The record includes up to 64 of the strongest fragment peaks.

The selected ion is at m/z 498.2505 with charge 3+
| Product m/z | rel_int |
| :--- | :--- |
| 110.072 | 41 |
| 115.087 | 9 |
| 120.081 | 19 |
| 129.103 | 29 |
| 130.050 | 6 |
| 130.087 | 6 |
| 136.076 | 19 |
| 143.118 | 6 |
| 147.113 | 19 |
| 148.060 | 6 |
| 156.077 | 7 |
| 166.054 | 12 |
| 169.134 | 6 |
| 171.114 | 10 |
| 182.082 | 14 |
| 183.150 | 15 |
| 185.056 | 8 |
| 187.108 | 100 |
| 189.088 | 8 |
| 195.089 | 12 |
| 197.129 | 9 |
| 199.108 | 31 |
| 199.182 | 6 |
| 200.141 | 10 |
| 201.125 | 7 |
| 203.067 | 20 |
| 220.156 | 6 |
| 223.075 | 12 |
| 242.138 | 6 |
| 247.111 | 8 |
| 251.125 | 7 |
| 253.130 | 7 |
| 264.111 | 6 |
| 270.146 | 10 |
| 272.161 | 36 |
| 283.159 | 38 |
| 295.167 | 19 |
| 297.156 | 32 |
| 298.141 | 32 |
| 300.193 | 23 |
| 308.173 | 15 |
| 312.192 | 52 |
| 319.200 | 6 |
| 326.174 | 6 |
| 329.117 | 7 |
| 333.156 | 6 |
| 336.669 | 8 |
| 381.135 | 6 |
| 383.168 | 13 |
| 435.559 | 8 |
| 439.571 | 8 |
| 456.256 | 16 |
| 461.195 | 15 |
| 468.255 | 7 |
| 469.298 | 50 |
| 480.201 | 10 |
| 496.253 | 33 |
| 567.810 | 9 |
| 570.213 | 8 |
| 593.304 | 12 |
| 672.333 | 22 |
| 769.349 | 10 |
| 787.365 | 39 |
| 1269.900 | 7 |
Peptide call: STHGLPIDSEHTAK
Reliability: 99%
Formula: C63H101N19O23
Calculated mass: 1491.7318 Da
Precursor neutral mass: 1491.730 Da
Specificity: one end was not made by the enzyme
Order taken from the database: S1-T2, H3-G4, S9-E10, T12-A13
Assignments:
- imm(H), 110.07
- y(1)-H2O, 129.10
- y(1)-NH3, 130.09
- y(1), 147.11
- b(2), 189.09
- y(2)-H2O, 200.14
- y(2)-NH3, 201.13
- b(6)++, 297.16
- int. HGL, 308.17
- y(3), 319.20
- int. PID, 326.17
- y(6)++, 336.67
- b(4), 383.17
- y(12)+++, 435.56
- y(4), 456.26
- a(5), 468.26
- b(5), 496.25
- b(6), 593.30
- y(6), 672.33
- y(7)-H2O, 769.35
- y(7), 787.37

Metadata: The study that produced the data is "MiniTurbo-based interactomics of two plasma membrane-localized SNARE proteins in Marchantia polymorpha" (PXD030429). Species sampled: Marchantia polymorpha. Proteolysis: trypsin. The instrument in this experiment was Q Exactive; ions were fragmented by HCD.